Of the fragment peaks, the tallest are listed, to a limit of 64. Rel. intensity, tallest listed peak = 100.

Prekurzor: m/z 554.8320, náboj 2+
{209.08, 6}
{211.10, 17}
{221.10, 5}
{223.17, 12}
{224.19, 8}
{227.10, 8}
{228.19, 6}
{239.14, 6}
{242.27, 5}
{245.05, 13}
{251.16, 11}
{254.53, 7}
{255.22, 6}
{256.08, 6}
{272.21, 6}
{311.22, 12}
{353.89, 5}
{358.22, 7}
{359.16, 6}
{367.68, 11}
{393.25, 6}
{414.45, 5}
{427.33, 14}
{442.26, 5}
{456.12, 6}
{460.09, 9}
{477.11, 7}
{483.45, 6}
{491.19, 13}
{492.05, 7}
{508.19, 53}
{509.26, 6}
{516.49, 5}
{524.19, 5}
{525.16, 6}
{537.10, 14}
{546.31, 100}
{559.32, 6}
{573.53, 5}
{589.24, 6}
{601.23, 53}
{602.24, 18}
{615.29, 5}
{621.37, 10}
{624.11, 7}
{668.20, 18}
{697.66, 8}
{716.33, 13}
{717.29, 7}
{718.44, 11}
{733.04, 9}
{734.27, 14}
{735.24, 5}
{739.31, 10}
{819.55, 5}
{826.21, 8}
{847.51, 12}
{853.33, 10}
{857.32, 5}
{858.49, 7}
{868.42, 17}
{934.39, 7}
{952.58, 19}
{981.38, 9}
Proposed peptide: RVHDLLLSR
Certainty: very strong, 99%
Modifications: none; Theoretical neutral mass: 1107.6513 Da; Precursor mass error: -1.6 ppm; Explained intensity: 41%; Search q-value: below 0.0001; Protein: Uncharacterized protein YaaN (yaaN, P37535); Position in protein: 235-243
Peak assignments: y5 601.23, b4 508.19, y8 952.58, y5 13C 602.24, b6 734.27, y7++ 427.33, y6 716.33, b4-NH3 491.19, y2-NH3 or y4++ 245.05, b7 847.51, b5++ 311.22, b6++ 367.68, b5 621.37, y7 853.33, y3-NH3 358.22, b2-NH3 239.14, b2 256.08, b4 13C 509.26, b3 393.25, b6 13C 735.24

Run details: Taxonomy: Bacillus subtilis subsp. subtilis NCIB 3610 = ATCC 6051 = DSM 10. Sample conditions: strain: NCIB 3610; material: pellicle biofilm cells; time: 28 h. Cleaved with trypsin. Method used for fragmentation: HCD. Expect fragment mass errors of up to 0.5 m/z.